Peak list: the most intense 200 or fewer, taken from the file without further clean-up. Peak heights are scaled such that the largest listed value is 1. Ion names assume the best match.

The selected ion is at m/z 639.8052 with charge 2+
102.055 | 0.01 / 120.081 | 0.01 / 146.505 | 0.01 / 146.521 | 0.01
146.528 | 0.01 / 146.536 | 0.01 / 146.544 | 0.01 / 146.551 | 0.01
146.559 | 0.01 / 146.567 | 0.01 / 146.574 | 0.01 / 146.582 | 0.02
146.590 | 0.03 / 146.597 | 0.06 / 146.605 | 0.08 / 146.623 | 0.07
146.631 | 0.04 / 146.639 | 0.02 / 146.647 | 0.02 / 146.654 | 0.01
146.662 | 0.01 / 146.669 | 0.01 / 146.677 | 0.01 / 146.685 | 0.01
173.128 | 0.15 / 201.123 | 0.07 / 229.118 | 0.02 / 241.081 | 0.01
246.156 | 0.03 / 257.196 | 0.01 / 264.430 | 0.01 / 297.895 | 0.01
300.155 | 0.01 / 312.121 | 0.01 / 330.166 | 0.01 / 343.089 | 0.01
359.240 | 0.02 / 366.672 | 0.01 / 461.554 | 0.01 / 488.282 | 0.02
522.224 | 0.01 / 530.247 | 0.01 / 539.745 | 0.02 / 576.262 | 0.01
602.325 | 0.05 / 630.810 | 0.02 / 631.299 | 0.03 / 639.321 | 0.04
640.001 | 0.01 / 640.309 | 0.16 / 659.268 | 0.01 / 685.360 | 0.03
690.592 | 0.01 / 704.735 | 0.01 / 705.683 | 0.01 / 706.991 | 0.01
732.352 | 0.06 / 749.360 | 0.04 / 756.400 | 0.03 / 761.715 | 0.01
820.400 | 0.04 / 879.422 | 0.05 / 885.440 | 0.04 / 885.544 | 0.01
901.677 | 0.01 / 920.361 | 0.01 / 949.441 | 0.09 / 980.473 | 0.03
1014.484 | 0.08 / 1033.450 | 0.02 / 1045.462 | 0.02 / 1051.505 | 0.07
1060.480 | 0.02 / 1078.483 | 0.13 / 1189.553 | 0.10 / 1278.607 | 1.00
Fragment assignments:
y2 +RA	246.156
y3 +I	359.240
y4 +E	488.282
y5 +N	602.325
y6 +M[Oxidation]	749.360
y7 +A	820.400
y8 +E	949.441
y9 +E	1078.483
y9(2+)	539.745
b2 +SI	201.123
b3 +E	330.166
b5 +EA	530.247
b8 +M[Oxidation]NE	920.361
b9 +I	1033.450
b10 +R	1189.553
y6-CH4SO	685.360
y6-NH3(2+)	366.672
y7-CH4SO	756.400
y8-CH4SO	885.440
y9-CH4SO	1014.484
y9-H2O	1060.480
b6-H2O	659.268
a2	173.128
immonium E	102.055
ID: SIEEAM[Oxidation]NEIRA (99%)
Mods: oxidation on M6; Precursor error: +2.9 ppm; Cleavages seen: 9 of 10; Protein match: Sperm-associated antigen 7 (SPAG7, O75391); Position in protein: 202-212; Organism: Homo sapiens; Observed mass: 1277.596 Da; Order taken from the database: S1-I2

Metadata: The sample was sourced from Homo sapiens. Recorded for this sample: run type: fraction series; strain: SK-N-MC expressing HLA-A*02:01; material: cells; health: Ewing sarcoma; treatment: untreated; extract: HLA class I peptides (bb7.2 immunoprecipitation); fraction: 4. No protease step here; the peptides were measured undigested. Instrument | Orbitrap Fusion.